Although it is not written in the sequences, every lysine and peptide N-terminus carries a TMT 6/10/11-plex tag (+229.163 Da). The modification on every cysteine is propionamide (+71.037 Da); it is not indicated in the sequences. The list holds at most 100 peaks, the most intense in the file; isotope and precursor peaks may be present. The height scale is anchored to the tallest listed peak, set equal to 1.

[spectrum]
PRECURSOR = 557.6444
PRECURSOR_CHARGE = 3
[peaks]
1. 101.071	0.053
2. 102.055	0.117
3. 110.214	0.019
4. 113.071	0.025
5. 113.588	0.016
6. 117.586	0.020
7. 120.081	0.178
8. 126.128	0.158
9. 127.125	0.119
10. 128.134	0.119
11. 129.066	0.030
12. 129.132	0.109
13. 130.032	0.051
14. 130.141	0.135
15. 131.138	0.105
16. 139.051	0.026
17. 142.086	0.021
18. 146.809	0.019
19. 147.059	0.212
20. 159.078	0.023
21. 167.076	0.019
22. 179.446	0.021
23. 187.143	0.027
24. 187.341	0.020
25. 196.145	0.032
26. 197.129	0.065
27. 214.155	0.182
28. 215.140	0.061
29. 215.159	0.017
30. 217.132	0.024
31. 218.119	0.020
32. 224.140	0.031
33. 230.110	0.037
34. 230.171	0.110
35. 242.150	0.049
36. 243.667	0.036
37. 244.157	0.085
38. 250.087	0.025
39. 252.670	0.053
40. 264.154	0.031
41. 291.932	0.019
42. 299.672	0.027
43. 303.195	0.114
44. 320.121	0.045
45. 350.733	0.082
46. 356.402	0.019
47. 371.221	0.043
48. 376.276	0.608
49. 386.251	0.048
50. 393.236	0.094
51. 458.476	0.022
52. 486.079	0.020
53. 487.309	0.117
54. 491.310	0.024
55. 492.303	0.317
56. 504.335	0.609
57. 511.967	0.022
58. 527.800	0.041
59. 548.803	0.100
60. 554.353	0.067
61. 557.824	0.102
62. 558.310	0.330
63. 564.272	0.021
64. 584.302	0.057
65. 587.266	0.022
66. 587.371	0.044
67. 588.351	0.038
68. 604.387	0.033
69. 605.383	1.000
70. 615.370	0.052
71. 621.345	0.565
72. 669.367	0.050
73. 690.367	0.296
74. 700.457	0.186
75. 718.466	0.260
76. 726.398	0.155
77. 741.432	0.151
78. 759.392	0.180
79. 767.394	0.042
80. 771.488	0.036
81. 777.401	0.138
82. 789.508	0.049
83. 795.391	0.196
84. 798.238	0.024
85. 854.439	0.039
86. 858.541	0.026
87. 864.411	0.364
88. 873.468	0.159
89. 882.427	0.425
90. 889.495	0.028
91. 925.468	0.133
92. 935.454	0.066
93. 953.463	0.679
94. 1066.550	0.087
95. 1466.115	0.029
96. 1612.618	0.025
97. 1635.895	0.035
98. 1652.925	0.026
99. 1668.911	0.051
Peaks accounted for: 605.38 y3 | 953.46 b6 | 504.34 y2 | 376.28 y1 | 621.35 b3 | 882.43 b5 | 864.41 b5-H2O | 492.30 b2 | 718.47 y4 | 795.39 b4 | 700.46 y4-H2O | 126.13 tag reporter | 130.14 tag reporter | 925.47 a6 | 128.13 tag reporter | 127.13 tag reporter | 487.31 y2-NH3 | 102.06 imm E | 303.20 y3++ | 230.17 whole tag | 129.13 tag reporter | 131.14 tag reporter | 393.24 b1 | 1066.55 b7 | 244.16 y2-NH3++ | 350.73 y4-H2O++ | 935.45 b6-H2O | 197.13 int. LT-H2O | 215.14 int. LT | 101.07 imm Q | 252.67 y2++ | 789.51 y5 | 386.25 y5-H2O++ | 587.37 y3-H2O | 767.39 a4 | 588.35 y3-NH3 | 771.49 y5-H2O | 187.14 int. LT-CO | 159.08 int. SA
Possible peptides: {"YVECSALTQK": "99%"}
Monoisotopic mass: 1669.9115 Da; Precursor mass error: -0.1 ppm; Share of listed intensity explained: 67%

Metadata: The sample originates from Mus musculus. Sample conditions: material: brain myelin; mixed conditions: wild type and FA2H knockout at 6, 13 and 17 months. Enzyme: trypsin. Data acquired on LTQ Orbitrap Velos. These are deconvoluted peaks, so an ion of higher charge, the precursor included, can appear at its 1+ m/z.